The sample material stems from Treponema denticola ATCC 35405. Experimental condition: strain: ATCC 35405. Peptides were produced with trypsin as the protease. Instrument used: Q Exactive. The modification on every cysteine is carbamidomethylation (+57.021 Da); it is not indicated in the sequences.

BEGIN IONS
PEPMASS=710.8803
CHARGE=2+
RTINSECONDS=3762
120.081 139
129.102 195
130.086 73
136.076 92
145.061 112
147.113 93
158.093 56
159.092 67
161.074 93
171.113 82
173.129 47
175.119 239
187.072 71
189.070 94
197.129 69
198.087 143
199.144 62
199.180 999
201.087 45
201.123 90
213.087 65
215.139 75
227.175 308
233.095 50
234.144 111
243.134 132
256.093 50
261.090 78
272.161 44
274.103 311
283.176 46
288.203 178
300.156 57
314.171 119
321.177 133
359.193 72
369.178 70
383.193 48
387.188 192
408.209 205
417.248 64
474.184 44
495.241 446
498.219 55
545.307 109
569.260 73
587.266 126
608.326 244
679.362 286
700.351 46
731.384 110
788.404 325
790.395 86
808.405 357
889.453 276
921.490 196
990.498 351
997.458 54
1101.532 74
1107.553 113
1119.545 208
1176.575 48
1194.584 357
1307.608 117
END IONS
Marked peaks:
| m/z | ion |
|---|---|
| 129.102 | y1-18 |
| 130.086 | y1-17 |
| 145.061 | int. SG |
| 147.113 | y1 |
| 173.129 | int. LS-28 |
| 187.072 | int. GE |
| 199.180 | a2 |
| 201.087 | int. EA |
| 201.123 | int. LS |
| 215.139 | int. EI-28 |
| 227.175 | b2 |
| 234.144 | y2 |
| 243.134 | int. EI |
| 256.093 | int. SGE-18 |
| 272.161 | int. ALS |
| 274.103 | int. SGE |
| 300.156 | int. GEI |
| 314.171 | int. IEA |
| 321.177 | y3 |
| 359.193 | int. ALSS |
| 387.188 | int. LSGE |
| 408.209 | y4 |
| 495.241 | y5 |
| 608.326 | y6 |
| 679.362 | y7 |
| 790.395 | y8-18 |
| 808.405 | y8 |
| 921.490 | y9 |
| 1107.553 | y11 |
| 1176.575 | y12-18 |
| 1194.584 | y12 |
Assignment: LLSGEIEALSSSSK
Est. probability: 0.99
Modifications: none
Molecular formula: C60H105N15O24
Calculated monoisotopic mass: 1419.7457 Da
Error: +0.3 ppm
Species: Treponema denticola
Observed mass: 1419.746 Da
Order not fixed by the main ion series: G4-E5
Likely co-fragmented peptide: LGMETTGWQEIR/2 at m/z 710.85, with b2 171.113, y1 175.119, y2 288.203, y3 417.248, y4 545.307, y5 731.384, y6 788.404, y7 889.453, y8 990.498, y9 1119.545, y11 1307.608